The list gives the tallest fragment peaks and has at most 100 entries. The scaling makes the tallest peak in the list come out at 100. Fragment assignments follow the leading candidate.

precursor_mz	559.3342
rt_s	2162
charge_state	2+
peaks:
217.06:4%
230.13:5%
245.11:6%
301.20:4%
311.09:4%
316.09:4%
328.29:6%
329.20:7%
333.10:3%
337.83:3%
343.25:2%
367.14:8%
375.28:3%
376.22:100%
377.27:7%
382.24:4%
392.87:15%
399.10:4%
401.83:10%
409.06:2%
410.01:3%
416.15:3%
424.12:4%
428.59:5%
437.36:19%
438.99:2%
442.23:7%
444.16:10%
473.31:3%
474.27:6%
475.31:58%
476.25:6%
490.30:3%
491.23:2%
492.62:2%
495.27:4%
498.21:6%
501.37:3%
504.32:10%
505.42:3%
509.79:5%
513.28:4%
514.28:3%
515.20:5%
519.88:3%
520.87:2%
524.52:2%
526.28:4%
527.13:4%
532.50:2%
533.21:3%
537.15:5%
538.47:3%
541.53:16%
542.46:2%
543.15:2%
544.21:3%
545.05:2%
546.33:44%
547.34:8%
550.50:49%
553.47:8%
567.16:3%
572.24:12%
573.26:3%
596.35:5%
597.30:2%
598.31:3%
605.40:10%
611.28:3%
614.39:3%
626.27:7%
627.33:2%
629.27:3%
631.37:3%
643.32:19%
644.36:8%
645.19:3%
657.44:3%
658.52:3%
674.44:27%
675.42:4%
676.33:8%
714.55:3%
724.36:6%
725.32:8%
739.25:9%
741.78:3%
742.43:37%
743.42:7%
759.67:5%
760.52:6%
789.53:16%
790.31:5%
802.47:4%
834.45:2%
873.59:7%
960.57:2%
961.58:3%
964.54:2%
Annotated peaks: 376.22 -> y1 +K[+229.1629]; 475.31 -> y2 +V; 546.33 -> y3 +A; 674.44 -> y4 +Q; 802.47 -> y5 +Q; 401.83 -> y5²⁺; 873.59 -> y6 +A; 437.36 -> y6²⁺; 245.11 -> b2 +ML; 316.09 -> b3 +A; 444.16 -> b4 +Q; 572.24 -> b5 +Q; 643.32 -> b6 +A; 742.43 -> b7 +V; 626.27 -> b6-NH3; 724.36 -> b7-H2O; 725.32 -> b7-NH3; 217.06 -> a2; 550.50 -> prec-H2O²⁺; 377.27 -> y1 M+1; 476.25 -> y2 M+1; 547.34 -> y3 M+1; 573.26 -> b5 M+1; 627.33 -> b6-NH3 M+1; 644.36 -> b6 M+1; 675.42 -> y4 M+1; 743.42 -> b7 M+1
Putative peptide: MLAQQAVK[+229.1629] 99%
Modified residues: a TMT 6/10/11-plex tag on K8
Molecular formula: C46[13C]4H89N12[15N]O13S
Theoretical neutral mass: 1116.6528 Da
Error: +0.9 ppm
Share of listed intensity explained: 60%
Backbone bonds with an ion: 6 of 7
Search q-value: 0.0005
From protein: Dolichyl-diphosphooligosaccharide--protein glycosyltransferase subunit 2 (RPN2, P04844)
Organism: Homo sapiens
Observed mass: 1116.654 Da

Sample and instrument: The sample originates from Homo sapiens. The sample: strain: SH-SY5Y; material: cell lysate; extract: streptavidin enrichment of probe-labelled proteins. The protein sample was treated with trypsin for digestion. The fragmentation method was CID, and the measurements were made on Orbitrap Fusion Lumos. Fragment tolerance: 0.5 m/z.